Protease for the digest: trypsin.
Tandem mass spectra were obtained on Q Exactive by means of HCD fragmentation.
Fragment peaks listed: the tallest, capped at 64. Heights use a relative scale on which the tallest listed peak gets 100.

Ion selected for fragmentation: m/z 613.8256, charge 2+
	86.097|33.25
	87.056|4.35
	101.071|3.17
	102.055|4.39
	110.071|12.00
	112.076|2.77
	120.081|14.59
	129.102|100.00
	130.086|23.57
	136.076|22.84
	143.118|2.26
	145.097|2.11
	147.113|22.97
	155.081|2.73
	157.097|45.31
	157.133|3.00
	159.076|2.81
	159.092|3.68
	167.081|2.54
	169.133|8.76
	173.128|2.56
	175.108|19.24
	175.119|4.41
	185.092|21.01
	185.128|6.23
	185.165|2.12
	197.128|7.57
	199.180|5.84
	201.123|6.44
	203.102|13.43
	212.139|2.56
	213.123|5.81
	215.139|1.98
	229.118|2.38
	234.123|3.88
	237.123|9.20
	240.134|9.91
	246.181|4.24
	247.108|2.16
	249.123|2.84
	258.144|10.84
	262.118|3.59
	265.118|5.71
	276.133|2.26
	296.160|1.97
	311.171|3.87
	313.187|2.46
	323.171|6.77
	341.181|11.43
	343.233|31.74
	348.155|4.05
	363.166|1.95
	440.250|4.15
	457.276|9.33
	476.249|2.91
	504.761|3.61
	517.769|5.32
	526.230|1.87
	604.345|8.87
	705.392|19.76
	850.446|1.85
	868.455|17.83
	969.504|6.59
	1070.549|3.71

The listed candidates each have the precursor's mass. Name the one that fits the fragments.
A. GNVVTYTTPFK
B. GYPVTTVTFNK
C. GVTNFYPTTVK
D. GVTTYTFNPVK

Selected: D, GVTTYTFNPVK. Number of matched b and y ions: 1 for A, 1 for B, 6 for C and 11 for D.

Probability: 0.99
What each peak is: 87.056 imm. N, 120.081 imm. F, 129.102 a2, 130.086 y1-NH3, 136.076 imm. Y, 147.113 y1, 157.097 b2, 169.133 int PV-CO, 173.128 int VT-CO, 175.108 int TT-CO, 185.092 int TT-H2O, 197.128 int PV, 201.123 int VT, 203.102 int TT, 234.123 int FN-CO, 237.123 int TY-CO, 240.134 b3-H2O, 246.181 y2, 247.108 int TY-H2O, 249.123 int TF, 258.144 b3, 262.118 int FN, 265.118 int TY, 311.171 int NPV, 341.181 b4-H2O, 343.233 y3, 363.166 int TFN, 440.250 y4-NH3, 457.276 y4, 476.249 y8-H2O++, 526.230 int YTFN, 604.345 y5, 705.392 y6, 850.446 y7-H2O, 868.455 y7, 969.504 y8, 1070.549 y9